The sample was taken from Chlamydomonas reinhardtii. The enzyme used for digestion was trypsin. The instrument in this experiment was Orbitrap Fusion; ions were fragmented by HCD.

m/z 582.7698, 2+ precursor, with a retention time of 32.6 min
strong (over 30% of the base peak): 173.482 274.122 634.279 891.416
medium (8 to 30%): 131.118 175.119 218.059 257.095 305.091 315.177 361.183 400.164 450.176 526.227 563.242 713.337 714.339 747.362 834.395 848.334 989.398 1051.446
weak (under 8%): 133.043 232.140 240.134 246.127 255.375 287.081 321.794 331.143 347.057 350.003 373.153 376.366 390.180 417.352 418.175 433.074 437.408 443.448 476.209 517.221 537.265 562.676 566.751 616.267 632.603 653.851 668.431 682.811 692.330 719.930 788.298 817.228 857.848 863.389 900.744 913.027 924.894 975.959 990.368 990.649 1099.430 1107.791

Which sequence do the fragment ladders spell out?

The precursor at m/z 582.7698 with charge 2+ has a neutral mass of 1163.525 Da.

In the y series, reading runs from the C-terminus and begins at water plus a proton (19.018):
y1 175.119: +156.101 = R
y2 232.140: +57.021 = G
y3 361.183: +129.043 = E
y4 476.209: +115.026 = D
y5 563.242: +87.033 = S
y6 634.279: +71.037 = A
y7 747.362: +113.083 = L/I
y8 834.395: +87.033 = S
y9 891.416: +57.021 = G
y10 1051.446: +160.030 = C(+57.02)
Last y ion to MH+: 113.09 = L/I

b-ion series, N-terminus onward, starting at 1.007 (a proton):
b2 274.122: +273.115 = a gap (could be C(+57.02) + L/I, or S + W, in either order)
b3 331.143: +57.021 = G
b4 418.175: +87.032 = S

matched_peptide = IC(cam)GSIASDEGR; calculated_mass = 1163.524 Da. These steps cannot tell L from I.

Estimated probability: 99%
Labelled peaks: {"y9": 891.416, "y6": 634.279, "b2": 274.122, "y10++": 526.227, "y10": 1051.446, "y8": 834.395, "y3": 361.183, "y7": 747.362, "y5": 563.242, "y1": 175.119, "b4-H2O": 400.164, "int. C(cam)GS": 305.091, "int. C(cam)G": 218.059, "y2": 232.140, "y10-H2O++": 517.221, "y4": 476.209, "b4": 418.175, "a2": 246.127, "int. C(cam)GS-H2O": 287.081, "immonium C(cam)": 133.043, "y6-H2O": 616.267, "b3": 331.143, "a4": 390.180}